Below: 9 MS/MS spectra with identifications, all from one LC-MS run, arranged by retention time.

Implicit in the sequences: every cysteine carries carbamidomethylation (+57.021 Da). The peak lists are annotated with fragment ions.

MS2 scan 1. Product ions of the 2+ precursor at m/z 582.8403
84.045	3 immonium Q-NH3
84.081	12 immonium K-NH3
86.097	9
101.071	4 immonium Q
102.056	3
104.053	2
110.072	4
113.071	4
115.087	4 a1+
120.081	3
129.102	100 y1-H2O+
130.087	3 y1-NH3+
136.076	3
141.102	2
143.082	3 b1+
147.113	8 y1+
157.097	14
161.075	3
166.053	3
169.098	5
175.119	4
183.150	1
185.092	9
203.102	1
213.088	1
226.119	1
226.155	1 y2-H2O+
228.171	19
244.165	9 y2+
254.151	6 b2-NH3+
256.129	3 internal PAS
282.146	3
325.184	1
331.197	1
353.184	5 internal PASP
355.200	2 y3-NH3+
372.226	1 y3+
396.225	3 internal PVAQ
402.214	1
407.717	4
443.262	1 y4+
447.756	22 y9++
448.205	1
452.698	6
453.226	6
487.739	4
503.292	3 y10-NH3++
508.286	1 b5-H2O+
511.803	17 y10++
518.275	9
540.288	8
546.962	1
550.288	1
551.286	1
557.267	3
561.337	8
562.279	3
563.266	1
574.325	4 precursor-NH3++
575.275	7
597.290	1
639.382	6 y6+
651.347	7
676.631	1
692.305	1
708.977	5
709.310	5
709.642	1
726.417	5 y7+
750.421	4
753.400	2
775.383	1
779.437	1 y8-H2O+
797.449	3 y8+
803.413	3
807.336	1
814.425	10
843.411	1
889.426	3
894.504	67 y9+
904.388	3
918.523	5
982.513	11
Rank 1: (carb)-VKPASPVAQPK [almost certain, 99%]
Mods: carbamylation on the N-terminus
Molecular formula: C52H89N15O15
Measured neutral mass: 1163.666 Da
Residues the ladder does not order: P6-V7

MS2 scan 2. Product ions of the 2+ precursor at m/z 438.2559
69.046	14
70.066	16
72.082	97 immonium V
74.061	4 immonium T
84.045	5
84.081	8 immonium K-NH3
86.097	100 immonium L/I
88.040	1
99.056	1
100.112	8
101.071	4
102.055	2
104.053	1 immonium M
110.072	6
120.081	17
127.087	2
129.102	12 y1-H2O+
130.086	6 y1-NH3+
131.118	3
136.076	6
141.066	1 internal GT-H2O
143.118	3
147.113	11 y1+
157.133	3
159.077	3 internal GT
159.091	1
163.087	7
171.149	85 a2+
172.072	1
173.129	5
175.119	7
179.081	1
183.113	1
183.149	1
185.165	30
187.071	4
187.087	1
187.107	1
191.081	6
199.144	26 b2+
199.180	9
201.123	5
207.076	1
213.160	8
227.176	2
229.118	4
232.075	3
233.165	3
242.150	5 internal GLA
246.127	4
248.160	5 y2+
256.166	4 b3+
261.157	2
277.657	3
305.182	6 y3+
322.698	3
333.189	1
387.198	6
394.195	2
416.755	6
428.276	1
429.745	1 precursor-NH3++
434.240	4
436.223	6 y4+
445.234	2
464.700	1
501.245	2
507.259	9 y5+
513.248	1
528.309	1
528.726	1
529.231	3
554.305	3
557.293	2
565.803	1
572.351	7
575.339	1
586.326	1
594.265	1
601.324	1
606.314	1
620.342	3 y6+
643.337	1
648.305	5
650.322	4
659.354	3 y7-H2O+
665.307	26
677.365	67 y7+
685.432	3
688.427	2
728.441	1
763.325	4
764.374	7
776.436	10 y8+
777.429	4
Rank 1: VVGLAMGTK [almost certain, 99%]
Mods: none
Molecular formula: C38H70N10O11S
Measured neutral mass: 874.497 Da
Residues the ladder does not order: none

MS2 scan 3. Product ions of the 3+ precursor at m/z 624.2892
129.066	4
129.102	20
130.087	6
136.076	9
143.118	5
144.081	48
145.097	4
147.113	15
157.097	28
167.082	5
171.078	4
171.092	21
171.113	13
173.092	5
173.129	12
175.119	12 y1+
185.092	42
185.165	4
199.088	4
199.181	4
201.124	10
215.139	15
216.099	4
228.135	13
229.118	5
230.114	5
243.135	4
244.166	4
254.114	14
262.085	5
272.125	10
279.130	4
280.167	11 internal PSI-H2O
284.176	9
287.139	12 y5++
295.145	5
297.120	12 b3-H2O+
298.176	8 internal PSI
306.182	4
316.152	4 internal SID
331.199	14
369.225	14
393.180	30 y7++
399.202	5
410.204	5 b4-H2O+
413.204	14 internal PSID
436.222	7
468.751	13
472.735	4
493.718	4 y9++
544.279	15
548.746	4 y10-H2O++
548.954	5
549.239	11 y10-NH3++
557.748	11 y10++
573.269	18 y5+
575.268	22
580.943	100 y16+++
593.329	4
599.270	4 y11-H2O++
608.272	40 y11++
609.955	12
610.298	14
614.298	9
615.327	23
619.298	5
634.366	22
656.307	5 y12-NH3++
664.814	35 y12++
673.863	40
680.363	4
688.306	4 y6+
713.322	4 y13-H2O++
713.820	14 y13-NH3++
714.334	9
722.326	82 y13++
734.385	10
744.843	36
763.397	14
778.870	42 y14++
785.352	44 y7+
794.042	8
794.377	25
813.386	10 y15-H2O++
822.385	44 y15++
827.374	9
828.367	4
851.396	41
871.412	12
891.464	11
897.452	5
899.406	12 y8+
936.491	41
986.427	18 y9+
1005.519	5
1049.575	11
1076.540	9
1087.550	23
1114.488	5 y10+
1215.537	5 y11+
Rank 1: (carb)-SPSIDLTQSNPDHSSSR [almost certain, 99%]
Mods: carbamylation on the N-terminus
Molecular formula: C74H119N25O32
Measured neutral mass: 1869.846 Da
Residues the ladder does not order: H13-S16

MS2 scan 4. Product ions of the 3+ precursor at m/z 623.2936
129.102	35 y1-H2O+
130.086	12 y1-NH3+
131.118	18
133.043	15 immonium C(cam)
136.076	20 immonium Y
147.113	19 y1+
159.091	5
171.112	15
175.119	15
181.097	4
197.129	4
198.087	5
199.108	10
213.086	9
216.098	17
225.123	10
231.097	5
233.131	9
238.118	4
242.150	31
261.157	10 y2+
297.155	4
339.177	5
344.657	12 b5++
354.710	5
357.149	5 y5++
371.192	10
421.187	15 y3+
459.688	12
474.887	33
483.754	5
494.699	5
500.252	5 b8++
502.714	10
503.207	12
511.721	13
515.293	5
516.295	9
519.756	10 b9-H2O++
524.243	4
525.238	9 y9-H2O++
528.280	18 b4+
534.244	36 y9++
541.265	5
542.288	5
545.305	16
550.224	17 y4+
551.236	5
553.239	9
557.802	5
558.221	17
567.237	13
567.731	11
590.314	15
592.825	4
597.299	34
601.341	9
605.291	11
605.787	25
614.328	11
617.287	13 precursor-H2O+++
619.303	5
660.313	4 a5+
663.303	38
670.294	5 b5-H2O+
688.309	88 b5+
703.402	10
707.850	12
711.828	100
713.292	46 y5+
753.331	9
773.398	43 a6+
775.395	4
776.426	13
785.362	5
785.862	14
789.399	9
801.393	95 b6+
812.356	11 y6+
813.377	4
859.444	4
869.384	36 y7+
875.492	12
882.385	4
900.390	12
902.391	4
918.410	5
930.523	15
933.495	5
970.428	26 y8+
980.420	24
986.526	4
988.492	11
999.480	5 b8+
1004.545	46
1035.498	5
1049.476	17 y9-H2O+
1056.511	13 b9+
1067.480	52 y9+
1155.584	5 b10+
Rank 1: RLEECLPTGVYECNK [almost certain, 99%]
Mods: only the fixed ones
Molecular formula: C78H126N22O27S2
Measured neutral mass: 1866.859 Da
Residues the ladder does not order: R1-E4

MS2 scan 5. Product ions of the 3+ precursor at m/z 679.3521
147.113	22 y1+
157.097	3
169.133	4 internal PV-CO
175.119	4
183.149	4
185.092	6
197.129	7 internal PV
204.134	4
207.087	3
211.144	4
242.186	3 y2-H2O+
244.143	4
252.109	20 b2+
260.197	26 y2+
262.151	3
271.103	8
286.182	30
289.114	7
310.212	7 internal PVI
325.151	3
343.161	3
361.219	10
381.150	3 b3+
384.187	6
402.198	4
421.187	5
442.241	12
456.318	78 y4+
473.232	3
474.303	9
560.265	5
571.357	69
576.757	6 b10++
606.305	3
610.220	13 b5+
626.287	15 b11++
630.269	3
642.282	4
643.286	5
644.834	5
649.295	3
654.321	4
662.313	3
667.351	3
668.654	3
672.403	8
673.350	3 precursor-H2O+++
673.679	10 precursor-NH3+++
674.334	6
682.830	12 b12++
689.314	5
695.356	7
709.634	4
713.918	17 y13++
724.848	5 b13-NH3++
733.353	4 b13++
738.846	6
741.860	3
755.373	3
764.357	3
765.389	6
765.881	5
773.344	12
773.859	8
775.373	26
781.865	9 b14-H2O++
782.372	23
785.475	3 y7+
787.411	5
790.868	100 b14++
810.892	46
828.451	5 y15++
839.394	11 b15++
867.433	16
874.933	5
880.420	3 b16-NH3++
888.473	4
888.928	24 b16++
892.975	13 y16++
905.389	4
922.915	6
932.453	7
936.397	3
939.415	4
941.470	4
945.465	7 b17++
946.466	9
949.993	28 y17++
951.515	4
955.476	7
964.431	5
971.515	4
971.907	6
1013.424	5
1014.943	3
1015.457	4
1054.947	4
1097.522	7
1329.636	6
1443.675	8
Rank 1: HNENDSGRELVITDPVIK [almost certain, 99%]
Mods: none
Molecular formula: C86H142N26O31
Measured neutral mass: 2035.034 Da
Residues the ladder does not order: N4-D5, S6-L10

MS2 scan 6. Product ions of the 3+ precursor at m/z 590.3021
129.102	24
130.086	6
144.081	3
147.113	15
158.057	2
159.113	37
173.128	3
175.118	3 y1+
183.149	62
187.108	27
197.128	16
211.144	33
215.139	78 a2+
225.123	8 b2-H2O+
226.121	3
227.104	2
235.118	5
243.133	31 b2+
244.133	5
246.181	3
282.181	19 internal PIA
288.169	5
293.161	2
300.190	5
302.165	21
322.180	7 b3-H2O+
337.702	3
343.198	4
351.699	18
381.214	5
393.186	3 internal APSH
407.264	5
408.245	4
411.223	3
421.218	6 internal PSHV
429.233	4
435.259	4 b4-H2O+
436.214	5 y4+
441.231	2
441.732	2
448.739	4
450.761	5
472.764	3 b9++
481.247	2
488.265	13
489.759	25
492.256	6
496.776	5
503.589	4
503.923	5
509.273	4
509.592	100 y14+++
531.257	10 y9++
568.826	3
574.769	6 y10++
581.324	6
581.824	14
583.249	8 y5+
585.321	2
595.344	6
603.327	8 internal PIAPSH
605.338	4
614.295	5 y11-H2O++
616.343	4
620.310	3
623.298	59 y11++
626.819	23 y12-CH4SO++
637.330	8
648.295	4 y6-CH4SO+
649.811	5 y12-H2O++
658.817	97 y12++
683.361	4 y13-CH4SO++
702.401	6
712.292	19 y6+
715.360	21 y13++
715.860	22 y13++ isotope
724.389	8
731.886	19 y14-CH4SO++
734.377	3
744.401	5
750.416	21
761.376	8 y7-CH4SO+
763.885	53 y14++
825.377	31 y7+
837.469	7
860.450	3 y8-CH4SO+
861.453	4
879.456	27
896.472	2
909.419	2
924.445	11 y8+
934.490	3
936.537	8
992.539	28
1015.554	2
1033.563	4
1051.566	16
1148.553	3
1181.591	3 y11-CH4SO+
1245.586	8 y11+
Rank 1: ELPIAPSHVIEM(ox)SSSR [almost certain, 99%]
Mods: oxidation on M12
Molecular formula: C75H125N21O26S
Measured neutral mass: 1767.884 Da
Residues the ladder does not order: E1-L2

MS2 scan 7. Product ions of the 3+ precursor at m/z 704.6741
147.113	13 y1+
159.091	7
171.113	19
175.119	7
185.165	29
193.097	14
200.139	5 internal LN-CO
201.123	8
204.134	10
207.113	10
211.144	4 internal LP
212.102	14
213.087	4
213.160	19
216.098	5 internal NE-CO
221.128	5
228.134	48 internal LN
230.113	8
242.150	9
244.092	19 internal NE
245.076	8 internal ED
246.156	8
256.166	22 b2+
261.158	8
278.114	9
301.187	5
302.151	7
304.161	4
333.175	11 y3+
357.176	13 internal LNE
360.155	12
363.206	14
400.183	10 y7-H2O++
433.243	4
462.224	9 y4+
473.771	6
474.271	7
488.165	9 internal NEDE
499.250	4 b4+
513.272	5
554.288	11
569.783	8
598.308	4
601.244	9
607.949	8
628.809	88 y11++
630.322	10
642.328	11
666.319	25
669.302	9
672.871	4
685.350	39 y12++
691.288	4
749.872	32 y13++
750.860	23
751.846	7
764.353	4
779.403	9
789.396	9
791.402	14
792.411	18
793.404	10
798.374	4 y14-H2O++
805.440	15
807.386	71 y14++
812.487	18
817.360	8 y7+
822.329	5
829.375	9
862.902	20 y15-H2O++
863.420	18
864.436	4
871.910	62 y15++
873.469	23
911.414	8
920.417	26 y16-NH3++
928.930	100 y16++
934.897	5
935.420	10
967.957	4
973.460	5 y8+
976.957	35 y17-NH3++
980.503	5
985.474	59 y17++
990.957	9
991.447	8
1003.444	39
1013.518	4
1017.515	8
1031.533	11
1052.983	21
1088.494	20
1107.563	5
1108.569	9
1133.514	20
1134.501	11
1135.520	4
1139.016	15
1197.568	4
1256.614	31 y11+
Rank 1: (carb)-VLNEDELPSVRPEEEGEK [almost certain, 99%]
Mods: carbamylation on the N-terminus
Molecular formula: C88H142N24O36
Measured neutral mass: 2111.000 Da
Residues the ladder does not order: P8-V10, P12-E14, G16-E17

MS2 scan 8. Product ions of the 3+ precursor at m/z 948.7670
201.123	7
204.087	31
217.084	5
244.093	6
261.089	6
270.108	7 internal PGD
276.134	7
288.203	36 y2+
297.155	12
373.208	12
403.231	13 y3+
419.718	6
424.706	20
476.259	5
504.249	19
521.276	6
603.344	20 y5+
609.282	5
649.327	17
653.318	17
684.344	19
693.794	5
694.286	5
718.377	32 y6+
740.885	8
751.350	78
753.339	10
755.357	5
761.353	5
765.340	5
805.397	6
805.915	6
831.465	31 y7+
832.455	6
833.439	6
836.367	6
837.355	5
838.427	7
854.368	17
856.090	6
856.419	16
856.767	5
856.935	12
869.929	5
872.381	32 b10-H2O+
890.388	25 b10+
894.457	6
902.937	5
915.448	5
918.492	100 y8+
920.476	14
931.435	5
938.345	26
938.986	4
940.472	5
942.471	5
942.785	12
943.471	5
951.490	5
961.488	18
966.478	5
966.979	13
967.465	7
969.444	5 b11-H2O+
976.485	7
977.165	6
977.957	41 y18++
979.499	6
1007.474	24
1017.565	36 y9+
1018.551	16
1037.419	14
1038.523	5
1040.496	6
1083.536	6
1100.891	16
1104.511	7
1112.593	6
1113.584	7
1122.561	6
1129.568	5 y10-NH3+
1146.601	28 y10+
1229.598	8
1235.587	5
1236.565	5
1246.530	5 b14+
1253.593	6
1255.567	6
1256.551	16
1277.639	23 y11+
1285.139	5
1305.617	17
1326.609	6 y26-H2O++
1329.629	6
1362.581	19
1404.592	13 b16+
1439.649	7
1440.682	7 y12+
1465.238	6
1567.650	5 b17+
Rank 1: SSAGSAEQTAPGDSTGYMEVSLDSLDLR [highly likely, 90%]
Mods: none
Molecular formula: C116H186N32O49S
Measured neutral mass: 2843.279 Da
Residues the ladder does not order: S1-A10, P11-S14, T15-G16, S24-L25, L27-R28

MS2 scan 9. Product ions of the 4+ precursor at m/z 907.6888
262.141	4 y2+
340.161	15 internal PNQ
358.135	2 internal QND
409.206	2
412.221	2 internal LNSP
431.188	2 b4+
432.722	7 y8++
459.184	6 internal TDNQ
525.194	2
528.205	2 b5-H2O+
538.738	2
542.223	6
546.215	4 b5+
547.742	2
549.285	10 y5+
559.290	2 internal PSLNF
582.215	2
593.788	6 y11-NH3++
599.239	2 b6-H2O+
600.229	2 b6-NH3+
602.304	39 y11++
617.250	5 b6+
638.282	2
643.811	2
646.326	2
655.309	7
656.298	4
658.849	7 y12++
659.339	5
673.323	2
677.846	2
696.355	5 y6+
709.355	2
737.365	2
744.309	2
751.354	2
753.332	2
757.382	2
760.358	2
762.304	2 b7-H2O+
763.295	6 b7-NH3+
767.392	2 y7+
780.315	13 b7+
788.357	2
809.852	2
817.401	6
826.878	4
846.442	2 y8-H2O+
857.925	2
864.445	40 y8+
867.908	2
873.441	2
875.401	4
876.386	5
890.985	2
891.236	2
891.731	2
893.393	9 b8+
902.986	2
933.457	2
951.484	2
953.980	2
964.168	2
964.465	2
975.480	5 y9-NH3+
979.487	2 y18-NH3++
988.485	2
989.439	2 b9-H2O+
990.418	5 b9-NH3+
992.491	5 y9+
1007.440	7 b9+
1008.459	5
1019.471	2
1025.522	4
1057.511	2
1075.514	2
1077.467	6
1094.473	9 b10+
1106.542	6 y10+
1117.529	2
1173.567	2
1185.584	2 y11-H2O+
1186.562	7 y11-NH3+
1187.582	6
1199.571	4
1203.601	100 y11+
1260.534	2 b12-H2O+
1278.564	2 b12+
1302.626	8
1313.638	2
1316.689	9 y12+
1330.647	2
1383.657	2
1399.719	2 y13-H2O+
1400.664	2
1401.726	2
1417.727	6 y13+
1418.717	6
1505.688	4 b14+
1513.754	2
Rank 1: TSQNDAYLNSPSLNFVTDNQTLPNQPAFSSIDK at M+1 [highly likely, 90%]
Mods: none
Molecular formula: C157H240N42O57
Measured neutral mass: 3626.726 Da (M+1 peak)
Residues the ladder does not order: T1-N4, P11-S12, L13-N14, F15-Q20, S29-I31, D32-K33

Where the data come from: The analysed material came from Homo sapiens. The sample: strain: U2OS; treatment: hydroxyurea; time: 2 h; extract: His10-SUMO-2 conjugate purification (denaturing). Proteins were proteolysed with trypsin. Fragmentation technique: HCD.